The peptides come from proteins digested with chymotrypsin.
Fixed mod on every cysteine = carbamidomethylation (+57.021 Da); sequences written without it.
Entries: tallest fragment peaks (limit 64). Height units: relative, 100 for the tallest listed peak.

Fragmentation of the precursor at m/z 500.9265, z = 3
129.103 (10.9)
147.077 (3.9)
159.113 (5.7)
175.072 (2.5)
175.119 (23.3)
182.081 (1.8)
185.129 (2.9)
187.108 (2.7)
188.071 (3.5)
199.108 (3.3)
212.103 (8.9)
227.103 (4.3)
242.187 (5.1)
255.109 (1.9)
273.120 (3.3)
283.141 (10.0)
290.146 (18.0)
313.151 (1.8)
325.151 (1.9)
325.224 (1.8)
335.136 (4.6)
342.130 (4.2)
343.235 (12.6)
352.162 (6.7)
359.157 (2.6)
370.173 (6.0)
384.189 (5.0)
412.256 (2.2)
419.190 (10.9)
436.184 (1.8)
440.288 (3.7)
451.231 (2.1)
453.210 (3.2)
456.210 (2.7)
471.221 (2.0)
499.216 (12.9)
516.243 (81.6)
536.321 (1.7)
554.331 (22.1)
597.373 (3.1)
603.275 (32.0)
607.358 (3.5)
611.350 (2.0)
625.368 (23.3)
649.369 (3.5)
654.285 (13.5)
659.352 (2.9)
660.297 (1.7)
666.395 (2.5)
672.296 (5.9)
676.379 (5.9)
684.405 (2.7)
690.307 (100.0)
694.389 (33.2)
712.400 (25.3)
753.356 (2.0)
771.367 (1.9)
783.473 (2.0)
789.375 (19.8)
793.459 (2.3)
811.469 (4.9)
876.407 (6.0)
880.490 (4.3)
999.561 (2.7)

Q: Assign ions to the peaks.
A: y1 175.119 | y2 290.146 | y3 419.190 | y4 516.243 | y5 603.275 | y6 690.307 | y7 789.375 | y8 876.407 | b2 242.187 | b3 343.235 | b4 440.288 | b5 554.331 | b6 625.368 | b7 712.400 | b8 811.469 | y2-NH3 273.120 | y4-NH3 499.216 | y6-H2O 672.296 | y7-H2O 771.367 | b3-H2O 325.224 | b5-H2O 536.321 | b6-H2O 607.358 | b7-H2O 694.389 | b8-H2O 793.459 | b9-H2O 880.490 | a6 597.373 | a7 684.405 | a8 783.473 | int(SS-CO) 147.077 | int(SV-CO) 159.113 | int(SS) 175.072 | int(SV) 187.108 | int(TP) 199.108 | int(PN) 212.103 | int(PE) 227.103 | int(PNA) 283.141 | int(TPN) 313.151 | int(PED) 342.130 | int(PNAS) 370.173 | int(TPNA) 384.189

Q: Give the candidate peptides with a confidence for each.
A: KLTPNASVSSPEDR
Confidence: almost certain

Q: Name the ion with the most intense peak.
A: Peak at m/z 690.307, assigned y6: the last 6 residues (SSPEDR), charge 1+.